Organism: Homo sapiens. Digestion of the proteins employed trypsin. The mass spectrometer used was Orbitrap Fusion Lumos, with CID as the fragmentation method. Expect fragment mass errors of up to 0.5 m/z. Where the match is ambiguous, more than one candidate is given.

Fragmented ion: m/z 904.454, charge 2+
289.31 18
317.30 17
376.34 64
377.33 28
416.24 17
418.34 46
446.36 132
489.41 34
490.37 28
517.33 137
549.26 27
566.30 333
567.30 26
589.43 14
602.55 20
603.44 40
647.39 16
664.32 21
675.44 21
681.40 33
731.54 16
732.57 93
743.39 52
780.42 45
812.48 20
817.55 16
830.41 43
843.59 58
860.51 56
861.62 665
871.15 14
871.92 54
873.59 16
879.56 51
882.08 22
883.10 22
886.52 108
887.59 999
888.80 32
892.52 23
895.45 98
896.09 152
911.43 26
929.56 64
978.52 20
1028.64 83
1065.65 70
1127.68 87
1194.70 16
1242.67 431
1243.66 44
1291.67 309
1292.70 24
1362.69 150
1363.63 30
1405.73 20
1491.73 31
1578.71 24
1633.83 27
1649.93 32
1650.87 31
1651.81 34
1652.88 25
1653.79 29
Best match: (tmt)-SEAPESVVVDYNNR
Confidence: firm, 99%
PTMs: a TMT 6/10/11-plex tag on the N-terminus
Chemical formula: C74[13C]4H123N20[15N]O28
Calculated monoisotopic mass: 1806.8951 Da
Share of listed intensity explained: 47%
Bond coverage: 11 of 13
Taxon: Homo sapiens
Peak assignments:
289.31 18 unknown
317.30 17 b1
376.34 64 unknown
377.33 28 unknown
416.24 17 unknown
418.34 46 a2
446.36 132 b2
489.41 34 a3
490.37 28 unknown
517.33 137 b3
549.26 27 y4-NH3
566.30 333 y4
567.30 26 y4 iso1
589.43 14 unknown
602.55 20 unknown
603.44 40 unknown
647.39 16 unknown
664.32 21 y5-NH3
675.44 21 unknown
681.40 33 y5
731.54 16 unknown
732.57 93 unknown
743.39 52 b5
780.42 45 y6
812.48 20 b6-H2O
817.55 16 unknown
830.41 43 b6
843.59 58 unknown
860.51 56 unknown
861.62 665 unknown
871.15 14 unknown
871.92 54 unknown
873.59 16 unknown
879.56 51 y7
882.08 22 unknown
883.10 22 unknown
886.52 108 unknown
887.59 999 unknown
888.80 32 unknown
892.52 23 unknown
895.45 98 p-H2O^2+
896.09 152 unknown
911.43 26 b7-H2O
929.56 64 b7
978.52 20 y8
1028.64 83 b8
1065.65 70 y9
1127.68 87 b9
1194.70 16 unknown
1242.67 431 b10
1243.66 44 b10 iso1
1291.67 309 y11
1292.70 24 y11 iso1
1362.69 150 y12
1363.63 30 y12 iso1
1405.73 20 b11
1491.73 31 y13
1578.71 24 unknown
1633.83 27 b13
1649.93 32 unknown
1650.87 31 unknown
1651.81 34 unknown
1652.88 25 unknown
1653.79 29 unknown